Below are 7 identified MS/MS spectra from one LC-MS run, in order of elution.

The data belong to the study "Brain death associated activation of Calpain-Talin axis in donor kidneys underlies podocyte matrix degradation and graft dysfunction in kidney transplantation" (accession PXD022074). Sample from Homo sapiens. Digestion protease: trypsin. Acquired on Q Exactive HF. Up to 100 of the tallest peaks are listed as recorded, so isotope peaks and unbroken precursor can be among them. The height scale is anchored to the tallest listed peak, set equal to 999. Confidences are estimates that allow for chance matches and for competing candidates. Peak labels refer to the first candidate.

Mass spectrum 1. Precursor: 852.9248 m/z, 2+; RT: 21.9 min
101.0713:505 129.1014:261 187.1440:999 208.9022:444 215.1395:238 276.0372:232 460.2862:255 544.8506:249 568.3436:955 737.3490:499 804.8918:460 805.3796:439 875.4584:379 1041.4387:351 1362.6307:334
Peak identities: 460.2862 y4, 875.4584 y8, 1362.6307 y12, 215.1395 b2, 129.1014 y1-H2O, 737.3490 y13-NH3²⁺, 187.1440 a2, 101.0713 Imm-Q
Best candidate: TLQTEQEANTEGQKK (0.90)
Matched intensity: 53%; Source protein: A-kinase anchor protein 9 (AKAP9, Q99996); Precursor neutral mass: 1703.835 Da

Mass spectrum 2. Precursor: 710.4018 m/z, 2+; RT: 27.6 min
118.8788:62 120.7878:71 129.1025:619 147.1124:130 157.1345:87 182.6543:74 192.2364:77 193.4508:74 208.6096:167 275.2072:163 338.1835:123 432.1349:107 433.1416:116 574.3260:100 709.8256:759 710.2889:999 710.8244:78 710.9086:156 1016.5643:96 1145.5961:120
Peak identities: 147.1124 y1, 275.2072 y2, 1016.5643 y9, 574.3260 b5, 1145.5961 b10, 129.1025 y1-H2O
Best candidate: KFQGLQQTVDKK (0.90)
Matched intensity: 29%; Source protein: Cubilin (CUBN, O60494); Precursor neutral mass: 1418.789 Da

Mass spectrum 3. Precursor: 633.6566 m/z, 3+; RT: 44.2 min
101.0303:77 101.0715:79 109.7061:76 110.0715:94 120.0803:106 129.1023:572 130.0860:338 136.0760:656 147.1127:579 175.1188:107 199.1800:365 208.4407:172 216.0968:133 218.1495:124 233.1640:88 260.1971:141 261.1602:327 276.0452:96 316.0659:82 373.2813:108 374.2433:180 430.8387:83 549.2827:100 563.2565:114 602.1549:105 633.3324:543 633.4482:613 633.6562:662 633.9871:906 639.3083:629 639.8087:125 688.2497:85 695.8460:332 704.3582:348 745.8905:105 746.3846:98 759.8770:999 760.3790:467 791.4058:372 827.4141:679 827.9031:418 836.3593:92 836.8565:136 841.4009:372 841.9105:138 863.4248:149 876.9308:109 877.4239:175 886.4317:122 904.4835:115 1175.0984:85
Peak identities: 147.1127 y1, 218.1495 y2, 563.2565 b5, 836.3593 b7, 639.3083 b11²⁺, 695.8460 b12²⁺, 759.8770 b13²⁺, 841.4009 b14²⁺, 876.9308 b15²⁺, 129.1023 y1-H2O, 130.0860 y1-NH3, 877.4239 y14-NH3²⁺, 101.0715 a2, 633.6562 precursor³⁺, 136.0760 Imm-Y, 633.9871 precursor³⁺ M+1, 639.8087 b11²⁺ M+1, 760.3790 b13²⁺ M+1
Best candidate: GAYRDC[Carbamidomethyl]LGRLDLQYAK (0.90)
Matched intensity: 53%; Source protein: Plectin (PLEC, Q15149); Precursor neutral mass: 1897.948 Da

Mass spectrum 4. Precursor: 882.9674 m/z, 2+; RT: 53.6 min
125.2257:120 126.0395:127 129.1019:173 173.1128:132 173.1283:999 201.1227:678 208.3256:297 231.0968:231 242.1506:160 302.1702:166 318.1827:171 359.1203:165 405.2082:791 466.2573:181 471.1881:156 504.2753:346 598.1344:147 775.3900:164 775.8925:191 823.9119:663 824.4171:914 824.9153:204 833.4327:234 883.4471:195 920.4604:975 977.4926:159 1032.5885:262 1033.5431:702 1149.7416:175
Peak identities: 405.2082 y4, 504.2753 y5, 833.4327 y8, 920.4604 y9, 1033.5431 y10, 201.1227 b2, 302.1702 b3, 129.1019 y1-H2O, 173.1283 a2, 231.0968 int(TE)
Best candidate: TVTETSLLSESLVSNGK (0.99)
Matched intensity: 54%; Source protein: Laminin subunit alpha-1 (LAMA1, P25391); Precursor neutral mass: 1763.920 Da

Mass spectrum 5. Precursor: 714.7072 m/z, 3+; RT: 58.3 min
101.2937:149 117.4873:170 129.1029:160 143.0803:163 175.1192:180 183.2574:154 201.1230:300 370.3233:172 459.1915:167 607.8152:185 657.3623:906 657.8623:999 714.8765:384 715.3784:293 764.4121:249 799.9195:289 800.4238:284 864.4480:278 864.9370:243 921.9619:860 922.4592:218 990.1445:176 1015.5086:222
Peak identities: 175.1192 y1, 657.3623 y11²⁺, 764.4121 y13²⁺, 799.9195 y14²⁺, 864.4480 y15²⁺, 921.9619 y16²⁺, 201.1230 b2, 657.8623 y11²⁺ M+1, 800.4238 y14²⁺ M+1, 922.4592 y16²⁺ M+1
Best candidate: LSVDEAVDVGLVNEELRER (0.90)
Matched intensity: 63%; Source protein: Epiplakin (EPPK1, P58107); Precursor neutral mass: 2141.100 Da

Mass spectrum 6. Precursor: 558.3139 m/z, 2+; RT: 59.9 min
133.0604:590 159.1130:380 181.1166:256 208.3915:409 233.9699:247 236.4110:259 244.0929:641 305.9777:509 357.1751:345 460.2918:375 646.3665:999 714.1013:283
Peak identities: 460.2918 y4, 646.3665 y5, 244.0929 b2, 357.1751 b3
Best candidate: DQLIWSVVR (0.99)
Matched intensity: 45%; Source protein: Intermembrane lipid transfer protein VPS13C (VPS13C, Q709C8); Precursor neutral mass: 1114.613 Da

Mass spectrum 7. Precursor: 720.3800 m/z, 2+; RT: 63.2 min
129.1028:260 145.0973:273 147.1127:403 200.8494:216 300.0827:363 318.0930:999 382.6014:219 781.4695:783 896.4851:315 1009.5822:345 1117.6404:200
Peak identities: 147.1127 y1, 781.4695 y6, 1009.5822 y8, 318.0930 b3, 129.1028 y1-H2O, 300.0827 b3-H2O
Best candidate: DSDIIDFRLFAK (0.90)
Matched intensity: 72%; Source protein: Intermembrane lipid transfer protein VPS13C (VPS13C, Q709C8); Precursor neutral mass: 1438.745 Da